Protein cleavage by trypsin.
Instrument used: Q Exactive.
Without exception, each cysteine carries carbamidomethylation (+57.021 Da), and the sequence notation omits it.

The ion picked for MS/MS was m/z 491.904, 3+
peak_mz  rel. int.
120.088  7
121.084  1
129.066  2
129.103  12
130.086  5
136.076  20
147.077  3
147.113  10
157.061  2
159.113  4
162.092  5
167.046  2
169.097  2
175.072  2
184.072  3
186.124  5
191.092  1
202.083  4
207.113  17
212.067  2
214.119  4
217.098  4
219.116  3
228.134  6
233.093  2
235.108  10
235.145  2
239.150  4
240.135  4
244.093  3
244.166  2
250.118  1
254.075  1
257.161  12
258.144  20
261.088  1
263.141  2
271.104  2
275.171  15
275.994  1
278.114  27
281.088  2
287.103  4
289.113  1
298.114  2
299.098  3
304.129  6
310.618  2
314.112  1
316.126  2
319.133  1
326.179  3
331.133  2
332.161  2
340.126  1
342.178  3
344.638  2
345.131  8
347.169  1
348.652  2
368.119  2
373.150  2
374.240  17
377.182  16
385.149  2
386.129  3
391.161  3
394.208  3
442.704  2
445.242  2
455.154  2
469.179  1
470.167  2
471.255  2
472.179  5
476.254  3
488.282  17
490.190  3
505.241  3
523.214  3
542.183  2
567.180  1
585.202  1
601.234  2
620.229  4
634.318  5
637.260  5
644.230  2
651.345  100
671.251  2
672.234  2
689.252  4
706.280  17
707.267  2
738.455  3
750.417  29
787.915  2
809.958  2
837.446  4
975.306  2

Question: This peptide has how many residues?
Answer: 13 residues in total.

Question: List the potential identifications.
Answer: FSSSNNSVYNVQK, probability 99%

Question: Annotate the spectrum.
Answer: {"y5": 651.35, "y6": 750.42, "internal-YN": 278.11, "Y immonium": 136.08, "y2-NH3": 258.14, "b7-H2O": 706.28, "y4": 488.28, "y3": 374.24, "a2": 207.11, "internal-VYN": 377.18, "y2": 275.17, "y1-H2O": 129.10, "y2-H2O": 257.16, "b2": 235.11, "y1": 147.11, "b3-H2O": 304.13, "internal-VQ": 228.13, "y1-NH3": 130.09, "internal-NV-CO": 186.12, "y5-NH3": 634.32, "b6": 637.26, "b6-NH3": 620.23, "b2-H2O": 217.10, "internal-NV": 214.12, "y7": 837.45, "internal-SN": 202.08, "internal-SN-H2O": 184.07, "y8^2": 476.25, "b4-H2O": 391.16, "internal-YNVQ": 505.24, "internal-SS-CO": 147.08, "internal-NVQ": 342.18, "y5^2": 326.18, "b5": 523.21, "internal-SS-H2O": 157.06, "internal-SNN-H2O": 298.11, "internal-SS": 175.07, "y4-NH3": 471.26, "internal-SSN-H2O": 271.10, "internal-SNN": 316.13, "internal-VY": 263.14, "b7-NH3": 707.27, "internal-VY-CO": 235.15, "internal-YN-CO": 250.12, "internal-SSN": 289.11}

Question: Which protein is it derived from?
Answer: Merozoite surface protein 1 (MSP1, Q8I0U8), residues 551 to 563.

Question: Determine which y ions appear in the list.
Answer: y1, y2, y3, y4, y5, y6, y7 and y8.

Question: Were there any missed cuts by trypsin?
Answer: Missed sites: 0.

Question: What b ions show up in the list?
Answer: b2, b5 and b6.